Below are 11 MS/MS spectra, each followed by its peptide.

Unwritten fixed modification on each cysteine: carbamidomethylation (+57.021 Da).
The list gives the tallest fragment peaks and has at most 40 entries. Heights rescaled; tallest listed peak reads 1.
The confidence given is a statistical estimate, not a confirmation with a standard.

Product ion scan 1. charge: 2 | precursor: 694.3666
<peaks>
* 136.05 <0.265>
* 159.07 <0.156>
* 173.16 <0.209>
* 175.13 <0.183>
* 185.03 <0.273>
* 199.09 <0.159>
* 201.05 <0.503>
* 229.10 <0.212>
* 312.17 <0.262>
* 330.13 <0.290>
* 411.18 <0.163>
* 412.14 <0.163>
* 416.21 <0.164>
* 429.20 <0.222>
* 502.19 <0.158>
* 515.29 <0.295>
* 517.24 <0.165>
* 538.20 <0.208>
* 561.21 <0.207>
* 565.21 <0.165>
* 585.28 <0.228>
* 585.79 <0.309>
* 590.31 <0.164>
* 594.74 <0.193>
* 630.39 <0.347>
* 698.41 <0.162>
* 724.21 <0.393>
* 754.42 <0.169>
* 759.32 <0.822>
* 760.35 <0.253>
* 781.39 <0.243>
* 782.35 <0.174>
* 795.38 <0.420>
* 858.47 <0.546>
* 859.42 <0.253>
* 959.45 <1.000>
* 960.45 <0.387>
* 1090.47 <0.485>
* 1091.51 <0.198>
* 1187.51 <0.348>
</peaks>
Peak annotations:
m/z 173.16: a2
m/z 175.13: y1
m/z 201.05: b2
m/z 411.18: b4-H2O
m/z 416.21: y3
m/z 429.20: b4
m/z 502.19: a5
m/z 515.29: y4
m/z 585.28: y10-H2O^2
m/z 594.74: y10^2
m/z 630.39: y5
m/z 759.32: y6
m/z 760.35: y6 isotope
m/z 858.47: y7
m/z 859.42: y7 isotope
m/z 959.45: y8
m/z 960.45: y8 isotope
m/z 1090.47: y9
m/z 1091.51: y9 isotope
m/z 1187.51: y10
Candidates, best first:
  ISPMTVEDVLQR | firm
Calculated monoisotopic mass: 1386.7177 Da | Intensity explained: 60% | From protein: AMP-dependent synthetase and ligase (Tery_3820, Q10Y10)

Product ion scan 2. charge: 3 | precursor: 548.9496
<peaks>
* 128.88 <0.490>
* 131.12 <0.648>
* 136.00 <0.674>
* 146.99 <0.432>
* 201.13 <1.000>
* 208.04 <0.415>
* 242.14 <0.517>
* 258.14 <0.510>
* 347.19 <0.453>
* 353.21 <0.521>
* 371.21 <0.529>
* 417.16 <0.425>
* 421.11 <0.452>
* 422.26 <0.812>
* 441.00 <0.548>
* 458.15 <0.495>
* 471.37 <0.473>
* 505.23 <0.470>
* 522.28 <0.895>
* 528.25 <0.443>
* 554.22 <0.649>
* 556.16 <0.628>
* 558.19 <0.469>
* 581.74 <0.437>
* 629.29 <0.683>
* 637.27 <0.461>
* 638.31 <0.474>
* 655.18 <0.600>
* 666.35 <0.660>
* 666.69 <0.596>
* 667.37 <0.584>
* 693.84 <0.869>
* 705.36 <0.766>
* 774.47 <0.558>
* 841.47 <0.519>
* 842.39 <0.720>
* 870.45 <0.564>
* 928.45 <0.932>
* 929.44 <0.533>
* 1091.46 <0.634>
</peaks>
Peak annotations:
m/z 136.00: Y immonium
m/z 146.99: y1
m/z 242.14: b2
m/z 421.11: y7^2
m/z 471.37: b8^2
m/z 528.25: b9^2
m/z 581.74: y10^2
m/z 638.31: y11^2
m/z 841.47: y7
m/z 928.45: y8
m/z 929.44: y8 isotope
m/z 1091.46: y9
Candidates, best first:
  IQQLAYSHNNSLEK | firm
Calculated monoisotopic mass: 1643.8267 Da | Intensity explained: 28% | From protein: Phosphoenolpyruvate carboxylase (ppc, Q117S5)

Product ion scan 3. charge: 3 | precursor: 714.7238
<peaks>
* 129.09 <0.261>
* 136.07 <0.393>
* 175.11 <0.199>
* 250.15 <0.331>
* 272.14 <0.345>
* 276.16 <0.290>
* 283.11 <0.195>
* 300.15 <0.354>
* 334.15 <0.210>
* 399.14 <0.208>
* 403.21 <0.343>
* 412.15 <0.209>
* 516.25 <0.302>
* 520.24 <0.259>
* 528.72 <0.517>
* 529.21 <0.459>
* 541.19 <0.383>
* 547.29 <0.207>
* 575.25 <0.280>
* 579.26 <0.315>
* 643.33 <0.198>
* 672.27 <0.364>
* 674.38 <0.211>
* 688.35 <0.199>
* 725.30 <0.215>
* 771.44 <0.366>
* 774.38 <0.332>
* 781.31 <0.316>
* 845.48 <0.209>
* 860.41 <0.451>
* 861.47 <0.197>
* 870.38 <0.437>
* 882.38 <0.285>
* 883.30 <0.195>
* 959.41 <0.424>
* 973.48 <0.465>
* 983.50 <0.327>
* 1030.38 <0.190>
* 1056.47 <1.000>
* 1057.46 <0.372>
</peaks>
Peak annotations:
m/z 129.09: y1-H2O
m/z 272.14: a2
m/z 283.11: b2-NH3
m/z 300.15: b2
m/z 399.14: b3
m/z 403.21: y4
m/z 516.25: y5
m/z 520.24: y10-NH3^2 or y10-H2O^2
m/z 528.72: y10^2
m/z 674.38: b5
m/z 774.38: y7
m/z 860.41: b7
m/z 861.47: b7 isotope
m/z 870.38: b15^2
m/z 959.41: y9
m/z 973.48: b8
m/z 1056.47: y10
m/z 1057.46: y10 isotope
Candidates, best first:
  IWVFKGEIIPGQEEIANAK | firm
Calculated monoisotopic mass: 2141.1521 Da | Intensity explained: 52% | From protein: Small ribosomal subunit protein uS3 (rpsC, Q110B3)

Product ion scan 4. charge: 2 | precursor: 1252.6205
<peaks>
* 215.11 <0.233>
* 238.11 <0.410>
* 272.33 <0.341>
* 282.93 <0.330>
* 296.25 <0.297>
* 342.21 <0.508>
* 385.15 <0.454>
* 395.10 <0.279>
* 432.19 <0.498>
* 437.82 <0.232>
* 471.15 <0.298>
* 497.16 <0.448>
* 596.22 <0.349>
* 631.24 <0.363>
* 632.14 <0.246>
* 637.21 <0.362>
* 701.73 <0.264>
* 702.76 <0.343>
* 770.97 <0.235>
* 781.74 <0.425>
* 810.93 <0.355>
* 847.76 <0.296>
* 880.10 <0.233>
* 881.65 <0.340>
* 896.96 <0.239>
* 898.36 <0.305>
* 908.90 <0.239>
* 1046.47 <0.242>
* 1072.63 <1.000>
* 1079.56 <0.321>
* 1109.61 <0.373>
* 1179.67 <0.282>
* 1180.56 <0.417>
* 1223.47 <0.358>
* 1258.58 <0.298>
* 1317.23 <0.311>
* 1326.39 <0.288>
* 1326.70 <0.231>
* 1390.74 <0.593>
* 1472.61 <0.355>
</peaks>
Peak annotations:
m/z 215.11: a2
m/z 342.21: b3
m/z 395.10: b4-H2O
m/z 432.19: y4
m/z 631.24: y6
m/z 1046.47: y20^2
m/z 1079.56: y10
m/z 1180.56: y11
m/z 1390.74: y13
Candidates, best first:
  ELVAAPANSCTPITM(ox)AETAQTLAK | good
Calculated monoisotopic mass: 2503.2298 Da | Intensity explained: 25% | From protein: Probable cytosol aminopeptidase (pepA, Q11A96)

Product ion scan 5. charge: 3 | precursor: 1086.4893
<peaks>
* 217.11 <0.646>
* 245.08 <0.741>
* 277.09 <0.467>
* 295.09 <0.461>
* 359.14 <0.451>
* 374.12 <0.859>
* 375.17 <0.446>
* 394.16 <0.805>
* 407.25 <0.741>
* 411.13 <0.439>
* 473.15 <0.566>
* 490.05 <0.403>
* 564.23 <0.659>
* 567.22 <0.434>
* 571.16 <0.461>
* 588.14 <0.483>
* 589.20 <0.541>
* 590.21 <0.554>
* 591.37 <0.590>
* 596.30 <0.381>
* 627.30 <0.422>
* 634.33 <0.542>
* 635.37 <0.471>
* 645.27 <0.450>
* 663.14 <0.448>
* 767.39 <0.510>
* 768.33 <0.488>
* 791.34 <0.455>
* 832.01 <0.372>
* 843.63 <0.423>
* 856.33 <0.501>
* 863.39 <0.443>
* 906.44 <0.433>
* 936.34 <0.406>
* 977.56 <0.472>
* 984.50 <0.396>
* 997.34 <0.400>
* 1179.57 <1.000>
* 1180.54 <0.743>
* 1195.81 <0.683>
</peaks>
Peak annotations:
m/z 277.09: b2-H2O
m/z 295.09: b2
m/z 394.16: b3
m/z 407.25: y3
m/z 591.37: y5
m/z 791.34: y7
m/z 856.33: b7
m/z 906.44: y8
m/z 977.56: y9
m/z 1179.57: y11
m/z 1180.54: y11 isotope
Candidates, best first:
  M(ox)FVEEGFADNYGDDPFEVSDADTVLAFLK | good
Calculated monoisotopic mass: 3256.4434 Da | Intensity explained: 31% | From protein: Glutathione-dependent peroxiredoxin (Tery_0162, Q11A18)

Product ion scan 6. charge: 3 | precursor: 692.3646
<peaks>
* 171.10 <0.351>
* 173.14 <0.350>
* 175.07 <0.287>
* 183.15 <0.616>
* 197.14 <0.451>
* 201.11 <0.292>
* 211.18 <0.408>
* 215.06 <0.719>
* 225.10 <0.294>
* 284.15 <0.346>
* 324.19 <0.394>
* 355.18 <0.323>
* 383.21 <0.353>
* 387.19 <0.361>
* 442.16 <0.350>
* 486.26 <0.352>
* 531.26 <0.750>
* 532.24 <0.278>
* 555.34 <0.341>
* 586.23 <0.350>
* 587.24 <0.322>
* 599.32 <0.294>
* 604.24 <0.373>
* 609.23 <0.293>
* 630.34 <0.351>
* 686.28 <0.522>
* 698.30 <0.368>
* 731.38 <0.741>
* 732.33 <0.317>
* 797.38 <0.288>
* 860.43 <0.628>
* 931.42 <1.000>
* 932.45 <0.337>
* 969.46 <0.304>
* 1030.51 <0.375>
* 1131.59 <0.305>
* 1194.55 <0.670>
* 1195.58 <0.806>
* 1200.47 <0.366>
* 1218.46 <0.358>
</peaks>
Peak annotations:
m/z 175.07: y1
m/z 531.26: y5
m/z 532.24: y5 isotope
m/z 586.23: b5-H2O
m/z 599.32: b11-H2O^2
m/z 604.24: b5
m/z 630.34: y6
m/z 731.38: y7
m/z 732.33: y7 isotope
m/z 860.43: y8
m/z 931.42: y9
m/z 932.45: y9 isotope
m/z 1030.51: y10
m/z 1131.59: y11
Candidates, best first:
  QFVDNVQITVAETVGLEGR | firm
Calculated monoisotopic mass: 2074.0695 Da | Intensity explained: 38% | From protein: Glucose-6-phosphate 1-dehydrogenase (zwf, Q118F3)

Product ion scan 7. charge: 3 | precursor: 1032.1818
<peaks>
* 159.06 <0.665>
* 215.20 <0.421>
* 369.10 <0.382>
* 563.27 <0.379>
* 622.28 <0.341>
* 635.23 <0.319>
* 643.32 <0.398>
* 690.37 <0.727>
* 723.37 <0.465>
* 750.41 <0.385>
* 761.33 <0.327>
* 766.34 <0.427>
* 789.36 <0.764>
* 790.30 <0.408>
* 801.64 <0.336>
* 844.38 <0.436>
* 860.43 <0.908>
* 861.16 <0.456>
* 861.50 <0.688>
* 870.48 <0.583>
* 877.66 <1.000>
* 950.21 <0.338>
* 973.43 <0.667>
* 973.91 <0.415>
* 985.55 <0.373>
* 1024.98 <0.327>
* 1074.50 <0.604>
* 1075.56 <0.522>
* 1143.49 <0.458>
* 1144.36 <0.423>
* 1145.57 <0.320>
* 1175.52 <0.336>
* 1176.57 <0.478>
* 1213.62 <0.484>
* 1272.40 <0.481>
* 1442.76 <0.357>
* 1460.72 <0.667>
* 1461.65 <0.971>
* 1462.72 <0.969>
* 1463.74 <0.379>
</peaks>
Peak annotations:
m/z 159.06: W immonium
m/z 690.37: y6
m/z 789.36: y7
m/z 790.30: y7 isotope
m/z 801.64: y22^3
m/z 860.43: y8
m/z 973.43: y9
m/z 1074.50: y10
m/z 1075.56: y10 isotope
m/z 1143.49: b10
m/z 1175.52: y11
m/z 1460.72: y14 or b27^2
Candidates, best first:
  LVYGLM(ox)HQNAWSAFPSTTTLAVQCGAVR | good
Calculated monoisotopic mass: 3093.5164 Da | Intensity explained: 35% | From protein: Phospholipid/glycerol acyltransferase (Tery_2931, Q110H9)

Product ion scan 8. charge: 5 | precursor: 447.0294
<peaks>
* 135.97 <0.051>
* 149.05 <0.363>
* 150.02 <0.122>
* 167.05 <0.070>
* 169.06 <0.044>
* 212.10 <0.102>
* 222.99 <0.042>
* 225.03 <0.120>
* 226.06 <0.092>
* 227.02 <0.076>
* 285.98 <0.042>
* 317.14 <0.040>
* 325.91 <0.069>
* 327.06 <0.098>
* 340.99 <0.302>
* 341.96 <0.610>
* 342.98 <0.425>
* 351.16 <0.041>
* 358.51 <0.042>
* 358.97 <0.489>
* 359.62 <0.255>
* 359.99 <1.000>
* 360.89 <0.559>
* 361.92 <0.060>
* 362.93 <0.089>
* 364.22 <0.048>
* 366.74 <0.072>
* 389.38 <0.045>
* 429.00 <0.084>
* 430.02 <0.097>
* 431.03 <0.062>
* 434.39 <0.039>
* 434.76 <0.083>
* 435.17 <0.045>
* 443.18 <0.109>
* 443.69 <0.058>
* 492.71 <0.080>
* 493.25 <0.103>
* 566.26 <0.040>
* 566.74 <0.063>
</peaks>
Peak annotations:
m/z 135.97: Y immonium
m/z 212.10: b4^2
m/z 351.16: b3
m/z 429.00: b8^2
m/z 493.25: b5 or b9^2
m/z 566.26: y9^2
Candidates, best first:
  NVHAAYSLEDFVQSLERPR | good
Calculated monoisotopic mass: 2230.1131 Da | Intensity explained: 7% | From protein: 6-phosphogluconate dehydrogenase, decarboxylating (Tery_1834, Q114I4)

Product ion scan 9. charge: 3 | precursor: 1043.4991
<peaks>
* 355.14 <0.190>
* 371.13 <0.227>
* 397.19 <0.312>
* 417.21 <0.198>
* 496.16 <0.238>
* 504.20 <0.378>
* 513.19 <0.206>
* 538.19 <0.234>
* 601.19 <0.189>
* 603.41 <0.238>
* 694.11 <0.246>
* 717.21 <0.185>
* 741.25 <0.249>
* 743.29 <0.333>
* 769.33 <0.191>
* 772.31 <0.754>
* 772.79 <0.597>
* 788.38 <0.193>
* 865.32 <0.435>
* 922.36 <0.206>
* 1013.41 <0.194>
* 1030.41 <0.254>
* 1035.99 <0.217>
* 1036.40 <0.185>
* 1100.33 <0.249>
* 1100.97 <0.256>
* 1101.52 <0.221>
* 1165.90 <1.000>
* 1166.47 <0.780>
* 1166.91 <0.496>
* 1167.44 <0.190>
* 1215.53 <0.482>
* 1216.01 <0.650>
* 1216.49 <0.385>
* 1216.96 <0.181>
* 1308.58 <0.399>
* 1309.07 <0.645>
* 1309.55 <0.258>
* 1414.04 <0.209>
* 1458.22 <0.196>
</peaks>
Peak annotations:
m/z 496.16: b5-NH3
m/z 504.20: y4
m/z 513.19: b5
m/z 601.19: y5-H2O
m/z 772.31: y14^2
m/z 788.38: y7-NH3
m/z 865.32: y16^2
m/z 922.36: y17^2
m/z 1030.41: a9
m/z 1035.99: y19^2
m/z 1100.97: y20^2
m/z 1165.90: y21^2
m/z 1216.01: y22^2
m/z 1309.07: y23^2
m/z 1414.04: y25^2
Candidates, best first:
  TNSPIWVMEEVIADASIPVDRDADEAER | good
Calculated monoisotopic mass: 3127.4768 Da | Intensity explained: 44% | From protein: BFN domain-containing protein (Tery_2568, Q111Q7)

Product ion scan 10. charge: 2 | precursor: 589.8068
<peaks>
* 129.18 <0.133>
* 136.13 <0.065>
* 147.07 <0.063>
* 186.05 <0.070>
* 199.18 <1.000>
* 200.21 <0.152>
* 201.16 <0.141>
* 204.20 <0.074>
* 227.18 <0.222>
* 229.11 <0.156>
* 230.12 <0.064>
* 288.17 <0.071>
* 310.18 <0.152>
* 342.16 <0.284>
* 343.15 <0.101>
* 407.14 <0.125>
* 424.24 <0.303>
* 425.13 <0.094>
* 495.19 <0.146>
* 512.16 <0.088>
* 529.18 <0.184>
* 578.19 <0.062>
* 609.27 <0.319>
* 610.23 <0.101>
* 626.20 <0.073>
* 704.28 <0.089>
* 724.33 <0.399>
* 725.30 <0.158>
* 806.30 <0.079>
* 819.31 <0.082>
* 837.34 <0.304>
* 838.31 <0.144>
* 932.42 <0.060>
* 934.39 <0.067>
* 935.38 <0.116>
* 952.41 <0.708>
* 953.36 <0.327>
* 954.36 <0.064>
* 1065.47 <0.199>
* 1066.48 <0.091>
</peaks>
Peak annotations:
m/z 136.13: Y immonium
m/z 147.07: y1
m/z 199.18: a2
m/z 227.18: b2
m/z 310.18: y2
m/z 342.16: b3
m/z 407.14: y3-NH3
m/z 424.24: y3
m/z 425.13: y3 isotope
m/z 495.19: y4
m/z 609.27: y5
m/z 610.23: y5 isotope
m/z 724.33: y6
m/z 725.30: y6 isotope
m/z 819.31: y7-H2O
m/z 837.34: y7
m/z 838.31: y7 isotope
m/z 934.39: y8-H2O
m/z 935.38: y8-NH3
m/z 952.41: y8
m/z 953.36: y8 isotope
m/z 1065.47: y9
m/z 1066.48: y9 isotope
Candidates, best first:
  LLDLDNANYK | firm
Calculated monoisotopic mass: 1177.5979 Da | Intensity explained: 77% | From protein: Uncharacterized protein (Tery_5011, Q10V01)

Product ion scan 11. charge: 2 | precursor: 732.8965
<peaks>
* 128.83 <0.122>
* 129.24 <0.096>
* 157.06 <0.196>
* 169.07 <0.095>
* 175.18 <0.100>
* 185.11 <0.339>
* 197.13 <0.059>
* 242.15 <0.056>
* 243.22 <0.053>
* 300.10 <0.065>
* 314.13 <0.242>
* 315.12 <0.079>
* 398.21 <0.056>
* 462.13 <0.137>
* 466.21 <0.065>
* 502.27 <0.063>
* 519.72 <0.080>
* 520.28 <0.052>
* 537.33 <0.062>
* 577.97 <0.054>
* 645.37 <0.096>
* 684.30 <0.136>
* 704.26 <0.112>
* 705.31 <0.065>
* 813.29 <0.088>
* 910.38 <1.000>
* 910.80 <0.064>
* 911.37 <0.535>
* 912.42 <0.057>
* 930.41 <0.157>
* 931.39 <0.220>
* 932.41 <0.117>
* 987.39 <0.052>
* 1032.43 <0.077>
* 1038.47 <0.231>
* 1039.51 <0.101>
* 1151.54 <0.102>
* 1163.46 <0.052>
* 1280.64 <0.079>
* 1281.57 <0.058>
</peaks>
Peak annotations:
m/z 157.06: a2 or y1-H2O
m/z 175.18: y1
m/z 185.11: b2
m/z 314.13: b3
m/z 398.21: y7-H2O^2
m/z 466.21: y4
m/z 519.72: y9^2 or b10-H2O^2
m/z 684.30: y6
m/z 813.29: y7
m/z 910.38: y8
m/z 1038.47: y9
m/z 1151.54: y10
m/z 1280.64: y11
m/z 1281.57: y11 isotope
Candidates, best first:
  AIEIKPEFAGAYR | firm
Calculated monoisotopic mass: 1463.7773 Da | Intensity explained: 51% | From protein: Glycosyl transferase, family 2 (Tery_2707, Q111C8)

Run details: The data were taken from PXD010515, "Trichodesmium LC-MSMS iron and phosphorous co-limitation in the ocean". In terms of species, the sample is from Trichodesmium erythraeum IMS101. Recorded for this sample: strain: IMS101. Protease for the digest: trypsin. Acquisition instrument: Orbitrap Fusion. MS2 resolution: low (0.5 m/z tolerance).